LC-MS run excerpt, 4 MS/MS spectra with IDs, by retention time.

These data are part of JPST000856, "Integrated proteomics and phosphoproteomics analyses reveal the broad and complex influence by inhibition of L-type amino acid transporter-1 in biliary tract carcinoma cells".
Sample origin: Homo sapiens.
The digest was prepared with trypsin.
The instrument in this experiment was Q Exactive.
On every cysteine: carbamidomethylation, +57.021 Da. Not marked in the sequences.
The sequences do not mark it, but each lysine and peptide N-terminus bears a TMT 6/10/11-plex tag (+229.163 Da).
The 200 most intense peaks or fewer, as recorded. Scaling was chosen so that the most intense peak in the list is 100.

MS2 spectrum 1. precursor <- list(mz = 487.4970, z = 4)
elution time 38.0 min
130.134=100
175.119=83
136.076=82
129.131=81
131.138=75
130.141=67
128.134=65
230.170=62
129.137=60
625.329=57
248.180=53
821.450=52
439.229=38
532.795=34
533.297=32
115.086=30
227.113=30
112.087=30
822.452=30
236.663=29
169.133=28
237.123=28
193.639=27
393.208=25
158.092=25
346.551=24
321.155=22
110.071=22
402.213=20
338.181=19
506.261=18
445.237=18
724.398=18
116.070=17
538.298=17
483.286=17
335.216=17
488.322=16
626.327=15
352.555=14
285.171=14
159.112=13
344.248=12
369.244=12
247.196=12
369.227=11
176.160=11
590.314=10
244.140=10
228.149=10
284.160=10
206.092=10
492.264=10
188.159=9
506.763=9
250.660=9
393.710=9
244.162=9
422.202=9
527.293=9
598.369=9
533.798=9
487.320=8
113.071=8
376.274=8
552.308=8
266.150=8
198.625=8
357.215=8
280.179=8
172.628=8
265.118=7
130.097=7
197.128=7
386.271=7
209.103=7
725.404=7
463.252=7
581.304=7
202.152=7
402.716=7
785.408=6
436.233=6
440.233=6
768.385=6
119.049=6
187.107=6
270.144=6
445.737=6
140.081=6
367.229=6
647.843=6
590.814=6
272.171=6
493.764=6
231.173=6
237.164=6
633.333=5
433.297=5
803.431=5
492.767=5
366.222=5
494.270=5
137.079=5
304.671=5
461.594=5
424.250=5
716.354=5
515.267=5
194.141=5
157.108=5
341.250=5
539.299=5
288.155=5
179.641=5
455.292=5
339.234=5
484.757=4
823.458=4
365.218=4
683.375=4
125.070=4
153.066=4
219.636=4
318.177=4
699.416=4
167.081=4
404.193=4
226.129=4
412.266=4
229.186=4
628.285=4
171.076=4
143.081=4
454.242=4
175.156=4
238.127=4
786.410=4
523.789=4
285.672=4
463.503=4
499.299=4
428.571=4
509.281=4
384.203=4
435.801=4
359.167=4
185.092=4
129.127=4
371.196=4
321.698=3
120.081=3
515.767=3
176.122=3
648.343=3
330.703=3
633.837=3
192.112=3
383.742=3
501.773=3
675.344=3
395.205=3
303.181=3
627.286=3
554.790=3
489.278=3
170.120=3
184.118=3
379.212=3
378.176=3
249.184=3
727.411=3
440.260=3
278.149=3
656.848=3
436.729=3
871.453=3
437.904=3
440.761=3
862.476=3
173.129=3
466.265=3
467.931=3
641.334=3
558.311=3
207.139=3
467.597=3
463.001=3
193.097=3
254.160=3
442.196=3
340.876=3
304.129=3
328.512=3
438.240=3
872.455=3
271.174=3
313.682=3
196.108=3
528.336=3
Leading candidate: RNS(ph)TDSRPVSVTYR 90% / RNST(ph)DSRPVSVTYR 5%
Modifications: phosphorylation on S3
Calculated mass: 1945.9574 Da
Share of listed intensity explained: 61%
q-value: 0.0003
Ion assignments (top candidate): 175.119 is y1; 338.181 is y2; 439.229 is y3; 538.298 is y4; 625.329 is y5; 724.398 is y6; 821.450 is y7; 489.278 is y8(2+); 532.795 is y9(2+); 590.314 is y10(2+); 386.271 is b1; 193.639 is b1(2+); 250.660 is b2(2+); 442.196 is b5(2+); 157.108 is y1-H2O; 158.092 is y1-NH3; 321.155 is y2-NH3; 422.202 is y3-NH3; 523.789 is y9-H2O(2+); 581.304 is y10-H2O(2+); 675.344 is y12-H3PO4(2+); 483.286 is b2-NH3; 285.171 is b3-H3PO4(2+); 785.408 is b5-H3PO4; 393.208 is b5-H3PO4(2+); 463.001 is precursor-H3PO4(4+); 159.112 is int VS-CO; 169.133 is int PV-CO; 187.107 is int VS; 197.128 is int PV; 226.129 is int SR-H2O; 237.123 is int TY-CO; 244.140 is int SR; 254.160 is int RP; 265.118 is int TY; 266.150 is int PVS-H2O; 270.144 is int SVT-H2O; 284.160 is int PVS; 288.155 is int SVT; 359.167 is int DSR; 440.260 is int SRPV; 112.087 is imm(R-NH3); 136.076 is imm(Y); 230.170 is cleaved tag; 128.134 is reporter ion; 129.127 is reporter ion; 129.131 is reporter ion; 129.137 is reporter ion; 130.134 is reporter ion; 130.141 is reporter ion; 131.138 is reporter ion; 137.079 is imm(Y) iso1; 176.122 is y1 iso1; 194.141 is b1(2+) iso1; 231.173 is cleaved tag iso1; 238.127 is int TY-CO iso1; 285.672 is b3-H3PO4(2+) iso1; 393.710 is b5-H3PO4(2+) iso1; 440.233 is y3 iso1; 533.297 is y9(2+) iso1; 533.798 is y9(2+) iso2; 539.299 is y4 iso1; 590.814 is y10(2+) iso1; 626.327 is y5 iso1; 725.404 is y6 iso1; 786.410 is b5-H3PO4 iso1; 822.452 is y7 iso1; 823.458 is y7 iso2

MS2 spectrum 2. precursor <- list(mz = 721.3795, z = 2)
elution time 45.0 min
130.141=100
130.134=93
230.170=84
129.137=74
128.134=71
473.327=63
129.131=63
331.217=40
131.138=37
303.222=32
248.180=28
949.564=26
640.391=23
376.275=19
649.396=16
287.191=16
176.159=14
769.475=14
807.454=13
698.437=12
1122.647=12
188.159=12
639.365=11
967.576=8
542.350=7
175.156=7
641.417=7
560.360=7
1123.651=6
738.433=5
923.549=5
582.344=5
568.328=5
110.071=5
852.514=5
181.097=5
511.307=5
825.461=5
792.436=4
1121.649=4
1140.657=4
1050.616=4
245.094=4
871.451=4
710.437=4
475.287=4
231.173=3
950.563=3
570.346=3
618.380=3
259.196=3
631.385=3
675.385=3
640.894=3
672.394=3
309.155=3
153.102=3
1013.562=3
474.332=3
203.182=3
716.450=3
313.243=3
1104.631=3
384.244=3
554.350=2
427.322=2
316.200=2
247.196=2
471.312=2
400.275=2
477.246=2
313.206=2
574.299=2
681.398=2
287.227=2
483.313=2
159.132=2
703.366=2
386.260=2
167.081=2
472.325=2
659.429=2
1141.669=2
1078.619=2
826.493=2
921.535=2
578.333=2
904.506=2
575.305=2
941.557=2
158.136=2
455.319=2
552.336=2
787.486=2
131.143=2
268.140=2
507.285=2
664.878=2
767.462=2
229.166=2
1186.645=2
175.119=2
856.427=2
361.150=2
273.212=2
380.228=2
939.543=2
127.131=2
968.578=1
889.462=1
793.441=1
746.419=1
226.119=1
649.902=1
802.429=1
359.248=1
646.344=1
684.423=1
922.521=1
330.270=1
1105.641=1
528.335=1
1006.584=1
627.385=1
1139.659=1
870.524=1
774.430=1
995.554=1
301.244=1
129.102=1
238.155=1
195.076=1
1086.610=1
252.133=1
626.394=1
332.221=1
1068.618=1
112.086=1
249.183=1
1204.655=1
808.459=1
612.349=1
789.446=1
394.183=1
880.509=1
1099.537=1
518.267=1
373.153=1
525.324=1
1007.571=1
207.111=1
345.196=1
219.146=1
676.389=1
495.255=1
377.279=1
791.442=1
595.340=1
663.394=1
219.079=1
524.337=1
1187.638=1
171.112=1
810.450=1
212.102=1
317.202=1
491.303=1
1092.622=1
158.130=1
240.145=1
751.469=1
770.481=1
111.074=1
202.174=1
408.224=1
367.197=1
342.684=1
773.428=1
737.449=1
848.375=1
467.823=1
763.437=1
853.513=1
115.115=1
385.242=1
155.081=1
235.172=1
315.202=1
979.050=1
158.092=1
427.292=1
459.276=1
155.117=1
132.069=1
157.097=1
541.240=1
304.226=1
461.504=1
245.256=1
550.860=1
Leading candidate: TPM(ox)AGVS(ph)PK 99%
Modifications: oxidation on M3 and phosphorylation on S7
Calculated mass: 1440.7453 Da
Share of listed intensity explained: 64%
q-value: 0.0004
Ion assignments: 376.275 is y1; 473.327 is y2; 331.217 is b1; 646.344 is b4; 703.366 is b5; 802.429 is b6; 359.248 is y1-NH3; 455.319 is y2-H2O; 542.350 is y3-H3PO4; 641.417 is y4-H3PO4; 698.437 is y5-H3PO4; 769.475 is y6-H3PO4; 385.242 is y6-H3PO4(2+); 1013.562 is y8-H3PO4; 507.285 is y8-H3PO4(2+); 511.307 is b3-CH4SO; 582.344 is b4-CH4SO; 639.365 is b5-CH4SO; 738.433 is b6-CH4SO; 871.451 is b7-H3PO4; 303.222 is a1; 400.275 is a2; 672.394 is precursor-H3PO4(2+); 373.153 is int PM(ox)AG; 230.170 is cleaved tag; 127.131 is reporter ion; 128.134 is reporter ion; 129.131 is reporter ion; 129.137 is reporter ion; 130.134 is reporter ion; 130.141 is reporter ion; 131.138 is reporter ion; 131.143 is reporter ion; 231.173 is cleaved tag iso1; 304.226 is a1 iso1; 332.221 is b1 iso1; 377.279 is y1 iso1; 474.332 is y2 iso1; 770.481 is y6-H3PO4 iso1

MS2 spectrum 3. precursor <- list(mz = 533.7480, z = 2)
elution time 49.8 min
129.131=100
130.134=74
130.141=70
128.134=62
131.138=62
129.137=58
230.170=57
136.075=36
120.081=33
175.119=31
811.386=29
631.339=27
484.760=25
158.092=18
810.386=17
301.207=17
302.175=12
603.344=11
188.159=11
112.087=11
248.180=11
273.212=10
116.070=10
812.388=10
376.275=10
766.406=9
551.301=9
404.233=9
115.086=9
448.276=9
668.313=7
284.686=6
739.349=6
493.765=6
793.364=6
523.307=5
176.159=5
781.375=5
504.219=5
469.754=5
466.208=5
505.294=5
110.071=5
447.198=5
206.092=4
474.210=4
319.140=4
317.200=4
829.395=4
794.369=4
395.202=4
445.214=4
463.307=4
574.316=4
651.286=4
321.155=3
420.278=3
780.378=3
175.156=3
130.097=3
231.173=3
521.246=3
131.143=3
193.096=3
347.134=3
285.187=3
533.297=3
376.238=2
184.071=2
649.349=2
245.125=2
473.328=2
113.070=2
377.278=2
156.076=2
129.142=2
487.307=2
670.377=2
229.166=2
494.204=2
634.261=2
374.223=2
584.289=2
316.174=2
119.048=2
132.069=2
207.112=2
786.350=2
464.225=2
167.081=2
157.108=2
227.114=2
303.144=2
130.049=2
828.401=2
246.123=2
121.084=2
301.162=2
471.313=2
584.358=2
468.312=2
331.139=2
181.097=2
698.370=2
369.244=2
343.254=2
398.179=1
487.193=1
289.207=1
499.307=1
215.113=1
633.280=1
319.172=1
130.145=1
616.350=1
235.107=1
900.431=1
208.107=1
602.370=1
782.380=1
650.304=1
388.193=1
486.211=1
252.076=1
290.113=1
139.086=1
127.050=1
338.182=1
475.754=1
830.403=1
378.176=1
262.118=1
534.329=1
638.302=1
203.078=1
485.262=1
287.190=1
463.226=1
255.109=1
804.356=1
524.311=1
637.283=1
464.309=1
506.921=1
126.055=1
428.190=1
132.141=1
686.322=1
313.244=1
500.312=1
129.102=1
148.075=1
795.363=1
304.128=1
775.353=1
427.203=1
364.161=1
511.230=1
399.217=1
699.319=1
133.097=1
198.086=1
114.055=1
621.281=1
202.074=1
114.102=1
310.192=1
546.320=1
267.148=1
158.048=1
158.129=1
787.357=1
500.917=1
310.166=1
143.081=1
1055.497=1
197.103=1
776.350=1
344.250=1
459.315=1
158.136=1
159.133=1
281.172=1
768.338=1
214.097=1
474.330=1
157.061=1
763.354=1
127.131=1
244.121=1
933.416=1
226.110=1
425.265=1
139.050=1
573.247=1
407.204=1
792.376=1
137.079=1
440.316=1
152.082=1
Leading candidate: AFGS(ph)GYR 99%
Modifications: phosphorylation on S4
Calculated mass: 1065.4848 Da
Share of listed intensity explained: 63%
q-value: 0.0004
Ion assignments: 175.119 is y1; 338.182 is y2; 395.202 is y3; 301.207 is b1; 448.276 is b2; 505.294 is b3; 157.108 is y1-H2O; 158.092 is y1-NH3; 321.155 is y2-NH3; 378.176 is y3-NH3; 464.225 is y4-H3PO4; 521.246 is y5-H3PO4; 668.313 is y6-H3PO4; 574.316 is b4-H3PO4; 631.339 is b5-H3PO4; 273.212 is a1; 420.278 is a2; 484.760 is precursor-H3PO4(2+); 112.087 is imm(R-NH3); 120.081 is imm(F); 136.075 is imm(Y); 230.170 is cleaved tag; 127.131 is reporter ion; 128.134 is reporter ion; 129.131 is reporter ion; 129.137 is reporter ion; 129.142 is reporter ion; 130.134 is reporter ion; 130.141 is reporter ion; 130.145 is reporter ion; 131.138 is reporter ion; 131.143 is reporter ion; 121.084 is imm(F) iso1; 132.141 is reporter ion iso1; 137.079 is imm(Y) iso1; 231.173 is cleaved tag iso1; 485.262 is precursor-H3PO4(2+) iso1

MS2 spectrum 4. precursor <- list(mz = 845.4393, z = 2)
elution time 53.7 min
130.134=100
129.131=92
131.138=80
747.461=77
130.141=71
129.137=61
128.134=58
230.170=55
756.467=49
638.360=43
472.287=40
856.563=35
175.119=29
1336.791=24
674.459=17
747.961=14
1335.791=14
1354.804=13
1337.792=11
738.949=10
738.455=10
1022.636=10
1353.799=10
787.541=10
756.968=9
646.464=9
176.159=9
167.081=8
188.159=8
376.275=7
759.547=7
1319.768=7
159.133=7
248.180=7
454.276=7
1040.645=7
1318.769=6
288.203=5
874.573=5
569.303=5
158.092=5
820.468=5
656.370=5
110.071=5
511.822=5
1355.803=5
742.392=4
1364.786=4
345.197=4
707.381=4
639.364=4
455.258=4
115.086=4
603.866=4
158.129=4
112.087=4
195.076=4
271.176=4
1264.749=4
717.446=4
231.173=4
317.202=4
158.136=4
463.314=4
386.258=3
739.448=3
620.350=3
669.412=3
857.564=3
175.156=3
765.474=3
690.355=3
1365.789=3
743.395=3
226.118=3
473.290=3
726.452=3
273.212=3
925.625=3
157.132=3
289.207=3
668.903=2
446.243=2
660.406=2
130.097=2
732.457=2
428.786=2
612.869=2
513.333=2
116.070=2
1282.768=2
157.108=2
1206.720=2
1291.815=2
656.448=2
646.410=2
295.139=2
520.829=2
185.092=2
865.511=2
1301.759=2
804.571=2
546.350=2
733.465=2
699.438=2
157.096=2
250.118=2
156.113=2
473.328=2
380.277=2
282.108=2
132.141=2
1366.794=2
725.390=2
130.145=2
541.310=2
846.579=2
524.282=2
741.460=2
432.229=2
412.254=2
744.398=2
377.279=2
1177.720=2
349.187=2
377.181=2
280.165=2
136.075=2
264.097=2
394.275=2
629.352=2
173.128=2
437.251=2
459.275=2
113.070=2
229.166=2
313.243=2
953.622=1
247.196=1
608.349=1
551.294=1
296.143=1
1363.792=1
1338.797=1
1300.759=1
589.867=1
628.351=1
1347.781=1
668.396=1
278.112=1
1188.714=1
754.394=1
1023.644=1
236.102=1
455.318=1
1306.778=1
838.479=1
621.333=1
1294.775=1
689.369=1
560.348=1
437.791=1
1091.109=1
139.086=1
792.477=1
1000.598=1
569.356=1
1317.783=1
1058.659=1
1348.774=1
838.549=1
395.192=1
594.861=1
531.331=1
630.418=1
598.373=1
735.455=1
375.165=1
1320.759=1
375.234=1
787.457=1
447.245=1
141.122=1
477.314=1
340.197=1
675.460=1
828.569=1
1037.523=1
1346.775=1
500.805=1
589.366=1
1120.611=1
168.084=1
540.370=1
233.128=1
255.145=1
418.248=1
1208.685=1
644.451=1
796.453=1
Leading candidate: SKLS(ph)PS(ph)PSLR 98%
Modifications: phosphorylation on S4 and phosphorylation on S6
Calculated mass: 1688.8669 Da
Share of listed intensity explained: 56%
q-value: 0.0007
Ion assignments: 175.119 is y1; 288.203 is y2; 375.234 is y3; 472.287 is y4; 317.202 is b1; 674.459 is b2; 787.541 is b3; 157.108 is y1-H2O; 158.092 is y1-NH3; 271.176 is y2-NH3; 454.276 is y4-H2O; 455.258 is y4-NH3; 541.310 is y5-H3PO4; 638.360 is y6-H3PO4; 656.448 is b2-H2O; 856.563 is b4-H3PO4; 953.622 is b5-H3PO4; 477.314 is b5-H3PO4(2+); 1120.611 is b6-H3PO4; 646.464 is a2; 759.547 is a3; 796.453 is precursor-H3PO4(2+); 112.087 is imm(R-NH3); 230.170 is cleaved tag; 128.134 is reporter ion; 129.131 is reporter ion; 129.137 is reporter ion; 130.134 is reporter ion; 130.141 is reporter ion; 130.145 is reporter ion; 131.138 is reporter ion; 132.141 is reporter ion iso1; 231.173 is cleaved tag iso1; 289.207 is y2 iso1; 473.290 is y4 iso1; 639.364 is y6-H3PO4 iso1; 675.460 is b2 iso1; 857.564 is b4-H3PO4 iso1